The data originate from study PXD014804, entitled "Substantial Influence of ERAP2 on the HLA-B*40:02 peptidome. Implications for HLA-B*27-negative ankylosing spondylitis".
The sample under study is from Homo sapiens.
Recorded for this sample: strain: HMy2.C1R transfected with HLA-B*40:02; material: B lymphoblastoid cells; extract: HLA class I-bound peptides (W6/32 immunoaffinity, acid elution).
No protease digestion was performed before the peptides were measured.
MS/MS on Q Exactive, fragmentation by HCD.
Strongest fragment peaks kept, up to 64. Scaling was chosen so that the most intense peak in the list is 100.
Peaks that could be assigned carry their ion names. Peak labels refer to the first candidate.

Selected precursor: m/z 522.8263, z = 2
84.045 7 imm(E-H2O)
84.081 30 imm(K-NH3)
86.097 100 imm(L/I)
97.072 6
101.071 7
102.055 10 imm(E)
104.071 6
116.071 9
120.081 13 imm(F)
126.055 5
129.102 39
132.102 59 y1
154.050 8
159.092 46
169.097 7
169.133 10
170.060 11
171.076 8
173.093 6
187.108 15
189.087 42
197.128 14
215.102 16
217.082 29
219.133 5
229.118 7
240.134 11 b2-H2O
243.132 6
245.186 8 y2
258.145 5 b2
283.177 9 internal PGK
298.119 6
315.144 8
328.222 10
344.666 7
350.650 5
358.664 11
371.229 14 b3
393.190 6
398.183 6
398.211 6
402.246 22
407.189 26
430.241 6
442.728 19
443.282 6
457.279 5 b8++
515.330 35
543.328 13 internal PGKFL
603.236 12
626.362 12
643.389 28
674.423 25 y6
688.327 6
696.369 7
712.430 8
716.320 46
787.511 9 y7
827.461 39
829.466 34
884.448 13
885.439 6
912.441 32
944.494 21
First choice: KELPGKFLL
Match confidence: confident
Elemental formula: C51H85N11O12
Calculated monoisotopic mass: 1043.6379 Da
Precursor mass error: +0.1 ppm
Source protein: Transcription elongation factor SPT6 (SUPT6H, Q7KZ85)